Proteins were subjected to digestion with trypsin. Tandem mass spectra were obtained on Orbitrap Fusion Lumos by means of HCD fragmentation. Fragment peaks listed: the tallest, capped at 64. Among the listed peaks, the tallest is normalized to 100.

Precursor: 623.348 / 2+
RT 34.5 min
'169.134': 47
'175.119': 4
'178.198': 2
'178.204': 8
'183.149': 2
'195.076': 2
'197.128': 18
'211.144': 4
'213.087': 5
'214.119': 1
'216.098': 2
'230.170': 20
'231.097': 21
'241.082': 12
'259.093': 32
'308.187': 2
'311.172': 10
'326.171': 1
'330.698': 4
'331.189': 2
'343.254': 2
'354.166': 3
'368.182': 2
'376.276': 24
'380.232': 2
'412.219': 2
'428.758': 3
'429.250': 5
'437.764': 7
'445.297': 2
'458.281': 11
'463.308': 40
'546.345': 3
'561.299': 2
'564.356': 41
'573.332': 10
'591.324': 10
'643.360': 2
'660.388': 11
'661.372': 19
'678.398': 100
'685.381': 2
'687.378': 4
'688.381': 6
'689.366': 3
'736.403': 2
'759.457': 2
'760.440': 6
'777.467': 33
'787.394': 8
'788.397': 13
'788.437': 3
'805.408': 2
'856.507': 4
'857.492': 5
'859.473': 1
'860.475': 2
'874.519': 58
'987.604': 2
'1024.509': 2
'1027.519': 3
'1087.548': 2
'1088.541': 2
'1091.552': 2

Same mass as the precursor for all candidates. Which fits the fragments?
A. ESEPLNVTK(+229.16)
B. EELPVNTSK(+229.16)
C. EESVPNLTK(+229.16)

Pick B, EELPVNTSK(+229.16).

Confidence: confident, 99%
Annotated peaks: {"376.276": "y1", "463.308": "y2", "564.356": "y3", "678.398": "y4", "777.467": "y5", "874.519": "y6", "437.764": "y6^2", "987.604": "y7", "259.093": "b2", "445.297": "y2-18", "546.345": "y3-18", "660.388": "y4-18", "661.372": "y4-17", "330.698": "y4-18^2", "331.189": "y4-17^2", "759.457": "y5-18", "760.440": "y5-17", "380.232": "y5-18^2", "856.507": "y6-18", "857.492": "y6-17", "428.758": "y6-18^2", "429.250": "y6-17^2", "241.082": "b2-18", "354.166": "b3-18", "231.097": "a2", "169.134": "int PV-28", "183.149": "int LP-28", "197.128": "int PV", "211.144": "int LP", "214.119": "int VN", "216.098": "int NT", "311.172": "int PVN", "412.219": "int PVNT", "230.170": "tag ion"}